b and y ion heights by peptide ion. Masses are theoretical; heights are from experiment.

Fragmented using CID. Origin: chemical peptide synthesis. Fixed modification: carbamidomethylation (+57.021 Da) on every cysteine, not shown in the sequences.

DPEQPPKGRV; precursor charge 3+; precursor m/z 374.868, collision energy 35
118.086	1	y1
166.108	1	y3 2+
213.087	10	b2
230.156	1	y4 2+
274.187	1	y2
278.682	2	y5 2+
327.208	27	y6 2+
331.209	3	y3
342.130	20	b3
391.238	12	y7 2+
396.698	1	b7 2+
425.209	1	b8 2+
455.759	100	y8 2+
459.304	2	y4
470.188	5	b4
503.259	1	b9 2+
504.285	16	y9 2+
556.357	1	y5
567.241	1	b5
653.409	4	y6
664.294	1	b6
781.468	1	y7
792.389	1	b7

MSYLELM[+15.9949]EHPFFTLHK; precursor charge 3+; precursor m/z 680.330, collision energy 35
199.132	1	y3 2+
219.080	6	b2
284.172	1	y2
323.190	1	y5 2+
382.143	9	b3
396.724	2	y6 2+
397.256	2	y3
445.250	3	y7 2+
495.227	7	b4
498.303	2	y4
513.780	4	y8 2+
575.749	2	b9 2+
578.301	6	y9 2+
624.270	8	b5
624.275	8	b10 2+
645.372	6	y5
651.819	26	y10 2+
708.361	40	y11 2+
737.354	3	b6
771.344	2	b12 2+
772.882	75	y12 2+
792.440	3	y6
821.868	2	b13 2+
829.424	64	y13 2+
878.410	2	b14 2+
884.389	1	b7
889.493	6	y7
910.956	100	y14 2+
946.939	6	b15 2+
954.472	76	y15 2+
1013.432	1	b8
1026.552	1	y8
1150.491	1	b9
1155.595	1	y9
1247.543	1	b10
1415.714	1	y11

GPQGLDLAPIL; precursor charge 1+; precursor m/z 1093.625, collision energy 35
340.162	1	b4
342.239	1	y3
413.276	1	y4
453.246	4	b5
526.360	1	y5
568.273	12	b6
641.387	1	y6
681.357	13	b7
752.394	100	b8
754.471	1	y7
811.492	1	y8
849.446	4	b9
939.551	1	y9
962.531	29	b10
1036.604	1	y10

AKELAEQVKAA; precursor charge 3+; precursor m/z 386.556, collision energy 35
145.097	1	y3 2+
161.092	8	y2
165.095	1	b3 2+
194.631	4	y4 2+
200.139	22	b2
257.155	20	b5 2+
258.661	42	y5 2+
289.187	48	y3
321.676	100	b6 2+
323.182	27	y6 2+
329.182	14	b3
358.701	32	y7 2+
388.255	2	y4
415.243	4	y8 2+
435.240	14	b8 2+
442.266	42	b4
479.764	22	y9 2+
499.287	31	b9 2+
513.303	56	b5
516.314	94	y5
534.806	38	b10 2+
543.811	8	y10 2+
642.346	27	b6
645.357	11	y6
716.394	1	y7
770.404	6	b7
869.473	4	b8
997.568	1	b9

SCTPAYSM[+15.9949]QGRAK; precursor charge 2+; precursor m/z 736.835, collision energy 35
218.150	1	y2
248.070	6	b2
349.118	11	b3
353.687	1	y6 2+
374.251	2	y3
397.203	1	y7 2+
431.272	10	y4
446.170	1	b4
478.735	4	y8 2+
514.253	2	y9 2+
517.208	3	b5
559.331	9	y5
562.779	100	y10 2+
613.303	49	y11 2+
628.263	2	b11 2+
663.782	4	b12 2+
680.271	5	b6
693.319	6	y12 2+
706.366	22	y6
767.303	2	b7
793.398	32	y7
914.338	1	b8
956.462	25	y8
1027.499	7	y9
1042.397	3	b9
1099.418	1	b10
1124.552	61	y10
1225.599	10	y11
1255.519	3	b11
1326.557	5	b12

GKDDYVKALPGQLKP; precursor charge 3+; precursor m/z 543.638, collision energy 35
186.124	6	b2
243.158	1	y4 2+
244.166	3	y2
290.124	1	b5 2+
301.151	3	b3
320.195	18	y6 2+
339.658	1	b6 2+
357.250	1	y3
376.737	3	y7 2+
403.706	2	b7 2+
412.255	2	y8 2+
416.178	8	b4
439.224	5	b8 2+
476.303	6	y9 2+
485.308	2	y4
495.766	37	b9 2+
525.837	8	y10 2+
572.803	1	b11 2+
579.241	6	b5
607.369	11	y11 2+
636.833	14	b12 2+
639.382	79	y6
664.882	12	y12 2+
678.309	27	b6
693.375	84	b13 2+
722.396	58	y13 2+
752.466	6	y7
757.422	100	b14 2+
786.443	1	y14 2+
806.404	13	b7
823.504	10	y8
877.441	4	b8
951.599	1	y9
990.525	23	b9
1050.667	1	y10
1087.578	1	b10
1144.600	1	b11
1213.730	1	y11
1272.658	2	b12
1328.757	1	y12
1385.742	1	b13

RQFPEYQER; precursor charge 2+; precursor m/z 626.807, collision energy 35
175.119	1	y1
265.148	1	b4 2+
285.167	7	b2
304.162	3	y2
329.669	1	b5 2+
362.667	1	y5 2+
411.193	5	y6 2+
411.201	5	b6 2+
432.220	34	y3
432.235	34	b3
475.230	1	b7 2+
484.727	3	y7 2+
529.288	11	b4
539.751	4	b8 2+
548.757	2	y8 2+
595.283	100	y4
658.331	86	b5
724.326	4	y5
821.379	65	y6
821.394	65	b6
949.453	27	b7
968.447	34	y7
1078.495	75	b8
1096.506	48	y8

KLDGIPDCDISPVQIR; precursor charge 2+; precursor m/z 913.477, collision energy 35
288.203	1	y2
357.213	5	b3
414.235	1	b4
416.262	1	y3
450.218	1	b8 2+
464.267	1	y8 2+
507.732	1	b9 2+
515.330	1	y4
527.319	22	b5
544.282	1	y9 2+
564.274	1	b10 2+
612.383	9	y5
624.372	1	b6
650.322	6	y11 2+
656.316	2	b12 2+
699.415	9	y6
706.864	1	y12 2+
735.375	1	y13 2+
739.398	10	b7
769.880	1	b14 2+
812.499	17	y7
826.422	2	b15 2+
849.430	9	y15 2+
899.429	1	b8
927.526	3	y8
1014.456	12	b9
1087.556	18	y9
1127.540	5	b10
1202.583	3	y10
1214.572	4	b11
1299.636	100	y11
1311.625	1	b12
1410.693	1	b13
1412.720	1	y12
1469.742	11	y13
1538.752	1	b14
1584.769	3	y14
1651.836	2	b15
1697.853	1	y15

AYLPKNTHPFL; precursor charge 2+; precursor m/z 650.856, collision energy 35
235.108	27	b2
279.170	7	y2
287.173	1	b5 2+
348.192	12	b3
376.223	51	y3
394.719	1	b7 2+
428.737	3	y7 2+
445.245	1	b4
463.248	6	b8 2+
477.264	61	y8 2+
511.775	3	b9 2+
513.282	2	y4
533.806	52	y9 2+
573.340	1	b5
585.309	38	b10 2+
614.330	2	y5
615.338	4	y10 2+
687.382	1	b6
728.373	7	y6
788.430	3	b7
856.468	4	y7
925.489	83	b8
953.520	100	y8
1022.542	1	b9
1066.604	7	y9
1229.668	1	y10

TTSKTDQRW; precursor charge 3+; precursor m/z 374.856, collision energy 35
181.103	1	y2 2+
203.103	16	b2
205.097	1	y1
245.132	1	y3 2+
260.142	1	b5 2+
290.135	1	b3
302.646	1	y4 2+
317.656	5	b6 2+
417.217	2	y6 2+
418.230	1	b4
459.736	2	b8 2+
460.733	100	y7 2+
489.257	12	y3
511.257	18	y8 2+
519.277	1	b5
604.284	1	y4
634.304	1	b6
705.331	1	y5
762.363	1	b7
833.426	1	y6